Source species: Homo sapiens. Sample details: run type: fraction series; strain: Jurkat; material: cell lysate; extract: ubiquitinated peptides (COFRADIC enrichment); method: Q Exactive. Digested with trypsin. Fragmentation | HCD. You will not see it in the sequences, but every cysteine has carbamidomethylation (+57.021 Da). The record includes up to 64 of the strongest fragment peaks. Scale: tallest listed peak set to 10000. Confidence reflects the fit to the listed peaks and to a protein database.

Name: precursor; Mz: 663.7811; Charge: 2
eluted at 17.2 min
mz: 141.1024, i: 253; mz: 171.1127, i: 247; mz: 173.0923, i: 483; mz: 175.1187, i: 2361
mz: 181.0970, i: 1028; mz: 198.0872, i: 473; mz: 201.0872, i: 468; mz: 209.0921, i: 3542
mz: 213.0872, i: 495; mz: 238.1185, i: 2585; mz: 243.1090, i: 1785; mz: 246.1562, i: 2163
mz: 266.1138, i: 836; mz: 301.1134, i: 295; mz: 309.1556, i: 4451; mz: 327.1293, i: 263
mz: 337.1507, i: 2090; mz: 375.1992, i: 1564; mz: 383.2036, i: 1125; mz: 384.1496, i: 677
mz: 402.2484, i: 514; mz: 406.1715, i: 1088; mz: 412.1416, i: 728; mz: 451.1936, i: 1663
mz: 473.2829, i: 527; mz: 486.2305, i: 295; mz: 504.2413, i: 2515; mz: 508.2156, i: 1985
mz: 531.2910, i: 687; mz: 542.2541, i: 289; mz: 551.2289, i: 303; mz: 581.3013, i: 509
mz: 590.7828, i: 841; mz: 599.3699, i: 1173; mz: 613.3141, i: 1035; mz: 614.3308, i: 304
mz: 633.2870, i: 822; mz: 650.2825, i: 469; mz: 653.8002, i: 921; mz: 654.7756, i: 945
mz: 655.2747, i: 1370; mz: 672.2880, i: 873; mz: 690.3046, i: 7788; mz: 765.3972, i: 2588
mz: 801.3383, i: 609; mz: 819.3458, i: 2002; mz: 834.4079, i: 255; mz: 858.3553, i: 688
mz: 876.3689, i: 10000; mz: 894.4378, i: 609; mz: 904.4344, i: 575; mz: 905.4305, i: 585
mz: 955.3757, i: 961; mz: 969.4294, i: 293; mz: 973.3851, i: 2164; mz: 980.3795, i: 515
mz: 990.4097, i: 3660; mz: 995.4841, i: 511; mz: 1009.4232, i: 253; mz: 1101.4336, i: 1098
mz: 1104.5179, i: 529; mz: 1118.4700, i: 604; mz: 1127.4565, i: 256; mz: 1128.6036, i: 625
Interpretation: (-17.03)-QPGANGEGEEEAR (confidence 99%)
PTMs: cyclisation to pyroglutamate on the N-terminus
Chemical formula: C52H79N17O24
Theoretical neutral mass: 1325.5484 Da
Error: -0.6 ppm
Explained intensity: 74%
Protein: Rabankyrin-5 (ANKFY1, Q9P2R3)
Position in protein: 756-768
Organism: Homo sapiens
Assigned peaks: 876.37 (y8), 690.30 (y6), 309.16 (a4), 990.41 (y9), 209.09 (b2), 238.12 (a3), 504.24 (y4), 175.12 (y1), 973.39 (y9-NH3), 246.16 (y2), 337.15 (b4), 819.35 (y7), 508.22 (b6), 243.11 (int(GAN)), 451.19 (b5), 375.20 (y3), 655.27 (p-NH3 2+), 181.10 (a2), 654.78 (p-H2O 2+), 672.29 (y6-H2O), 266.11 (b3), 633.29 (y5), 858.36 (y8-H2O), 801.34 (y7-H2O), 1118.47 (y11), 173.09 (int(EA-CO)), 201.09 (int(EA)), 551.23 (y11-NH3 2+), 301.11 (int(NGE)), 486.23 (y4-H2O)